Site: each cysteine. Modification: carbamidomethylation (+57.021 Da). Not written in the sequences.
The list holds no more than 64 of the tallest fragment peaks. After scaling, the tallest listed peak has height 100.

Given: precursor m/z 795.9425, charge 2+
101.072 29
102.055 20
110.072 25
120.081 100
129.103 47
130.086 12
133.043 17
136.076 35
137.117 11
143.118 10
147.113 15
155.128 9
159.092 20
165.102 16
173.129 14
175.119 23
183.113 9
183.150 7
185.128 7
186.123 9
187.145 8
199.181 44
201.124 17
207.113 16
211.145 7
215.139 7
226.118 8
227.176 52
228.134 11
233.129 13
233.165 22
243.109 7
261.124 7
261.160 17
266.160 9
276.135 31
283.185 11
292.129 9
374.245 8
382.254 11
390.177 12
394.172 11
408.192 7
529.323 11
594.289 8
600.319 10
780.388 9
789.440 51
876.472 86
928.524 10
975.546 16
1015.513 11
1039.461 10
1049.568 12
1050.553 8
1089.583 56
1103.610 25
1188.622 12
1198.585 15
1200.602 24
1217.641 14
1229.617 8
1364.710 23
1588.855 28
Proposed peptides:
* ILFQNVSPYFVQK(+8): 99%
Chemical formula: C71[13C]6H115N15[15N]2O19 | Bonds covered: 10 of 12 | From protein: Protein RRP5 homolog (PDCD11, A0A8V0ZNQ3) | Protein's organism: Gallus gallus | Order not fixed by the main ion series: P8-Y9
Identified fragments: imm. Q = 101.072; imm. F = 120.081; imm. Y = 136.076; y1-H2O = 137.117; y1 = 155.128; a2 = 199.181; b2 = 227.176; int. VQ = 228.134; int. PY-CO = 233.129; int. LF-CO = 233.165; int. QN = 243.109; int. PY = 261.124; int. LF = 261.160; y2-NH3 = 266.160; int. FQ = 276.135; y2 = 283.185; b3 = 374.245; y3 = 382.254; int. FQN = 390.177; int. PYF = 408.192; y4 = 529.323; y10-H2O(2+) = 600.319; y6 = 789.440; y7 = 876.472; y8 = 975.546; y9 = 1089.583; y10 = 1217.641; y11 = 1364.710

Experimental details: The sample was obtained from Gallus gallus. Sample conditions: material: mitotic chromosome scaffold; silac mix: SMC2 on versus SMC2 off. Peptides were produced with trypsin as the protease. Acquisition was done on LTQ Orbitrap Velos.